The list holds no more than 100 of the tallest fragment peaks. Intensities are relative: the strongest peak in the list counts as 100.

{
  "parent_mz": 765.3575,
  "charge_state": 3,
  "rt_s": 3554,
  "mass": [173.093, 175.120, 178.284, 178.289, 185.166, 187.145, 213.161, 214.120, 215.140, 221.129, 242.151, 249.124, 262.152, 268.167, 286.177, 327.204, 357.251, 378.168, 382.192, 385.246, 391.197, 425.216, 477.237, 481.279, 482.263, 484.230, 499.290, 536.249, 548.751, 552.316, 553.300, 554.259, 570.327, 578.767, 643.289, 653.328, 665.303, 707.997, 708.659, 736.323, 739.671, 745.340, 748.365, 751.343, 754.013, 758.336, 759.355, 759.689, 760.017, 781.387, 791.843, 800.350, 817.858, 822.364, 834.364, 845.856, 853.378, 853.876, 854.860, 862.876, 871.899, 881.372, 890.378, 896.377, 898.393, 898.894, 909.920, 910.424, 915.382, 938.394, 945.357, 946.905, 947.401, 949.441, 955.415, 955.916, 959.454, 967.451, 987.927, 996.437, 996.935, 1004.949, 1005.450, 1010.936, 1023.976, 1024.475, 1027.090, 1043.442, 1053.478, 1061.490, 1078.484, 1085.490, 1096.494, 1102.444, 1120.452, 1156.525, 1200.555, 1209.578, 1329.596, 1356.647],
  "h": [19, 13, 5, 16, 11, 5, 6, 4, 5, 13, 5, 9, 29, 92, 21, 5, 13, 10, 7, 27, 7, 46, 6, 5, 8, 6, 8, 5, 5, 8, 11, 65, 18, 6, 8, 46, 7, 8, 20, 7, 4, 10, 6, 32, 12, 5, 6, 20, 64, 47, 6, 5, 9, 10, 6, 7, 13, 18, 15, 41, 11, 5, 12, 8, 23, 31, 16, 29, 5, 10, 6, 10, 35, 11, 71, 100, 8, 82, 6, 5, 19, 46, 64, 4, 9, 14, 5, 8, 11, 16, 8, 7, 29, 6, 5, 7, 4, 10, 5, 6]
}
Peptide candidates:
* ATIVNAGSSDFLEGEQVEYSR with a sodium ion in place of a proton (+21.982 Da) (unlocalised) - highly likely, 90%
Protein match: DNA-directed RNA polymerase subunit beta' (rpoC, P0A8T8) | Species: Escherichia coli | Measured neutral mass: 2293.051 Da
Ions assigned: {"173.093": "b2", "175.120": "y1", "185.166": "int. IV-CO", "187.145": "int. TI-CO", "213.161": "int. IV", "214.120": "int. VN", "215.140": "int. TI", "262.152": "y2", "268.167": "b3-H2O", "286.177": "b3", "327.204": "int. IVN", "357.251": "a4", "382.192": "y6-H2O++", "385.246": "b4", "391.197": "y6++", "425.216": "y3", "481.279": "b5-H2O", "482.263": "b5-NH3", "484.230": "y8++", "499.290": "b5", "536.249": "y4-H2O", "548.751": "y9++", "552.316": "b6-H2O", "553.300": "b6-NH3", "554.259": "y4", "570.327": "b6", "653.328": "y5", "707.997": "y19+++", "759.355": "parent-H2O+++", "759.689": "parent-NH3+++", "781.387": "y6", "834.364": "y14++", "853.876": "y15-H2O++", "862.876": "y15++", "898.393": "y16++", "898.894": "y16++ 13C", "910.424": "y7", "946.905": "y17-NH3++", "949.441": "y8-H2O", "955.415": "y17++", "955.916": "y17++ 13C", "967.451": "y8", "996.437": "y18-NH3++", "1004.949": "y18++", "1005.450": "y18++ 13C", "1061.490": "y19++", "1078.484": "y9-H2O", "1085.490": "b11", "1096.494": "y9", "1209.578": "y10", "1356.647": "y11"}

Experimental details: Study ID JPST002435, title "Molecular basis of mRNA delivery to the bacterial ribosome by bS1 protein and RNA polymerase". The sample comes from Escherichia coli. Digestion protease: trypsin. MS2 spectra: HCD, acquired on Orbitrap Fusion Lumos.